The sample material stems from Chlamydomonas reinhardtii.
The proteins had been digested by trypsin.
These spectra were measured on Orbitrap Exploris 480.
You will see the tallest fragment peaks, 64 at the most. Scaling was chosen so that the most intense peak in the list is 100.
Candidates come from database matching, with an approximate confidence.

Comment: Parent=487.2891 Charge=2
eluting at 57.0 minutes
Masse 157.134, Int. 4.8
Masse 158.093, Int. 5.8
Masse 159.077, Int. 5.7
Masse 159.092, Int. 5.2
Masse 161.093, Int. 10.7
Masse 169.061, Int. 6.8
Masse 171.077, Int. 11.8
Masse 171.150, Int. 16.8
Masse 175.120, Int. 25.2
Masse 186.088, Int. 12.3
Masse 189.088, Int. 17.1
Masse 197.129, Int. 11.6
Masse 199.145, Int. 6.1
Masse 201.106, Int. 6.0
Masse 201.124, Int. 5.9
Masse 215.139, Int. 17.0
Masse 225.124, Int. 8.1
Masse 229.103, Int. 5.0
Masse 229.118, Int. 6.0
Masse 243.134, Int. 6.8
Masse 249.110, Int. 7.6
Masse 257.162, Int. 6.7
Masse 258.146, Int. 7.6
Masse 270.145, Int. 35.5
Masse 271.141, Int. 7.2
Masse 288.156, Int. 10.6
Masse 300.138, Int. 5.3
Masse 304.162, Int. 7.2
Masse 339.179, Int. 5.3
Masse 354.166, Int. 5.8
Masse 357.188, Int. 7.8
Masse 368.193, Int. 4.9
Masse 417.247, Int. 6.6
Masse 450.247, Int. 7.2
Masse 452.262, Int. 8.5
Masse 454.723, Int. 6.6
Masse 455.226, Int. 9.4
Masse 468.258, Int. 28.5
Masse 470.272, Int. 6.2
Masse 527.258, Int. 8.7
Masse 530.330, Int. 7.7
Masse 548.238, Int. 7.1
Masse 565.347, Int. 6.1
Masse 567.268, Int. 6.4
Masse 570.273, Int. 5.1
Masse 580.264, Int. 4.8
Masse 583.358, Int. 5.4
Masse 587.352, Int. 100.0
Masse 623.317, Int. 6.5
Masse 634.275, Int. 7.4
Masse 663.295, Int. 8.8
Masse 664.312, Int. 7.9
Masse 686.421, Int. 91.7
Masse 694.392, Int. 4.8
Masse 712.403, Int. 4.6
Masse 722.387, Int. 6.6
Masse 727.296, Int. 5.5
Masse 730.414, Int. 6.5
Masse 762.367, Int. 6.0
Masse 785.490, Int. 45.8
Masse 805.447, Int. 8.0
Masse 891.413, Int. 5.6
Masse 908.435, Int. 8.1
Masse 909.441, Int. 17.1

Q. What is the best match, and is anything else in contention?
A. STVVGLIER
Confidence in the match: 99%

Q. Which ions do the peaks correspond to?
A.
- 158.093: y1-17
- 161.093: a2
- 171.077: b2-18
- 171.150: internal-VV-28
- 175.120: y1
- 189.088: b2
- 199.145: internal-VV
- 201.124: internal-TV
- 215.139: internal-IE-28
- 225.124: internal-IE-18
- 243.134: internal-IE
- 270.145: b3-18
- 288.156: b3
- 304.162: y2
- 417.247: y3
- 530.330: y4
- 587.352: y5
- 686.421: y6
- 785.490: y7
Probable second peptide in the scan: AAQPMAIDAYPFHHDQK (4+), giving b3 271.141, b4 368.193, y4 527.258, b6 570.273, y7 908.435